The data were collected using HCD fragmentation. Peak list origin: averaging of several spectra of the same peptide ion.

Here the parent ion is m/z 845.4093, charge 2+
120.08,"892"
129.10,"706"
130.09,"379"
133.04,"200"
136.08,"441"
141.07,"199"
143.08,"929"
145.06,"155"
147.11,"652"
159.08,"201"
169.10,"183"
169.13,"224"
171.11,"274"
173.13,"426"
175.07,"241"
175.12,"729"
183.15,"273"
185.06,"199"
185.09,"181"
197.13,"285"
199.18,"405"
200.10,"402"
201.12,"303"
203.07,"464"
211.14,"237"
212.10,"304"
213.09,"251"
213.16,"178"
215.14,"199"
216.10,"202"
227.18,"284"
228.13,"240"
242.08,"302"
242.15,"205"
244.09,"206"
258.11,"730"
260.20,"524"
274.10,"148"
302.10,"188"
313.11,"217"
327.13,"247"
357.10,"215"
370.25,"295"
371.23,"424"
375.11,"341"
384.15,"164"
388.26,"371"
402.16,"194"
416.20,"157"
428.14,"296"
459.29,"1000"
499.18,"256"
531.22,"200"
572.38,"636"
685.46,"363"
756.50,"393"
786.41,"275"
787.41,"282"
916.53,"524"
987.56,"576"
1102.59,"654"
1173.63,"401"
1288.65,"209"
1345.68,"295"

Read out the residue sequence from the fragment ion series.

With a charge of 2+, the precursor at m/z 845.4093 amounts to 1688.804 Da as a neutral molecule.

Start at 19.018 (water plus a proton) and follow the y series from the C-terminus:
y1 147.11: +128.09 = K
y2 260.20: +113.09 = L/I
y3 388.26: +128.06 = Q
y4 459.29: +71.03 = A
y5 572.38: +113.09 = L/I
y6 685.46: +113.08 = L/I
y7 756.50: +71.04 = A
y? 916.53: +160.03 = a mass that would fit C + G
y? 987.56: +71.03 = A
y? 1102.59: +115.03 = D
y? 1173.63: +71.04 = A
y? 1288.65: +115.02 = D
y? 1345.68: +57.03 = G
What remains between the final y ion and the whole peptide (MH+)? 344.13 = a gap, left open

Stepping through the b ions from the N-terminus, beginning from a proton (1.007):
b2 143.08: +142.07 = perhaps A + A
b3 258.11: +115.03 = D
b5 402.16: +144.05 = a mass that would fit G + S

Across the two ladders, b 258.11 to the complement of y 1345.68: 87.03 = S

These steps get as far as <gap 142.07>DSGDADA<gap 160.03>ALLAQLK, leaving the gaps open. L is written for L/I.

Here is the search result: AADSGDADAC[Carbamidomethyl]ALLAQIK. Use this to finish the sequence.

142.07 = AA (calculated 142.074)
160.03 = C[Carbamidomethyl] (calculated 160.031)
The whole peptide comes to 1688.804 Da, against 1688.804 measured.

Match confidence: confident
Fragment annotation: 129.10 [y1-H2O]; 130.09 [y1-NH3]; 133.04 [C(cam) immonium]; 143.08 [b2]; 145.06 [internal SG]; 147.11 [y1]; 175.07 [internal DS-CO]; 185.06 [internal DS-H2O]; 199.18 [internal LL-CO]; 200.10 [internal AQ]; 203.07 [internal DS]; 227.18 [internal LL]; 242.15 [internal QI]; 244.09 [internal GDA]; 258.11 [b3]; 260.20 [y2]; 274.10 [internal ADS]; 302.10 [internal DAD]; 327.13 [b4-H2O]; 370.25 [y3-H2O]; 371.23 [y3-NH3]; 375.11 [internal DSGD]; 384.15 [b5-H2O]; 388.26 [y3]; 402.16 [b5]; 416.20 [internal AC[Carbamidomethyl]AL]; 459.29 [y4]; 499.18 [b6-H2O]; 572.38 [y5]; 685.46 [y6]; 756.50 [y7]; 916.53 [y8]; 987.56 [y9]; 1102.59 [y10]; 1173.63 [y11]; 1288.65 [y12]; 1345.68 [y13]